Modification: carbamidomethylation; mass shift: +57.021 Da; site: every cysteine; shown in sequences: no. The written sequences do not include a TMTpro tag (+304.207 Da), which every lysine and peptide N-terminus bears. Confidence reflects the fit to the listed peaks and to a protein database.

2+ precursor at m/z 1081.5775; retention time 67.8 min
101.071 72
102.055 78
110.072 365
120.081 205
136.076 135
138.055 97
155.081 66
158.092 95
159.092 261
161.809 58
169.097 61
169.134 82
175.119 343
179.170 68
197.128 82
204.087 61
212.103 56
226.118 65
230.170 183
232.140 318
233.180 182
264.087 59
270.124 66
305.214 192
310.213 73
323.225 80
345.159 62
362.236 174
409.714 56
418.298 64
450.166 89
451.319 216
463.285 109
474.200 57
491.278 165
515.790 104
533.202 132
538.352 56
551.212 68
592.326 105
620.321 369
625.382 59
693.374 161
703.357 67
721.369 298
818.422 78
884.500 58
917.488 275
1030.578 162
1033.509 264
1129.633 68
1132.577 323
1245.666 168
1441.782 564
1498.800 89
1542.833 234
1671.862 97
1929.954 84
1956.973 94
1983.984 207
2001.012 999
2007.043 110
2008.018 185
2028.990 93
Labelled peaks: 175.119 = y1 +R | 232.140 = y2 +G | 1033.509 = y10 | 1132.577 = y11 +V | 1245.666 = y12 +I | 1441.782 = y14 +PV | 1542.833 = y15 +T | 1671.862 = y16 +E | 362.236 = b1 +G | 491.278 = b2 +E | 620.321 = b3 +E | 721.369 = b4 +T | 818.422 = b5 +P | 917.488 = b6 +V | 1030.578 = b7 +I | 1129.633 = b8 +V | 158.092 = y1-NH3 | 703.357 = b4-H2O | 463.285 = a2 | 592.326 = a3 | 693.374 = a4 | 169.134 = PV-CO internal | 197.128 = PV internal | 310.213 = PVI internal | 345.159 = ALC internal | 474.200 = CALE internal | 102.055 = immonium E | 305.214 = intact tag
Peptide: GEETPVIVGSALCALEGR (confidence 99%)
Modifications: only the fixed ones | Calculated mass: 2161.1374 Da | Mass error: +1.4 ppm | Intensity explained: 51% | Cleavages seen: 10 of 17 | Protein match: Elongation factor Tu, mitochondrial (TUFM, P49411) | Position in protein: 213-230

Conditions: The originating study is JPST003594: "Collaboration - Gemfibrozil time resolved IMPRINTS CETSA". The sample was prepared from Homo sapiens. The proteins were cleaved with trypsin. Fragmentation: HCD; instrument: Q Exactive.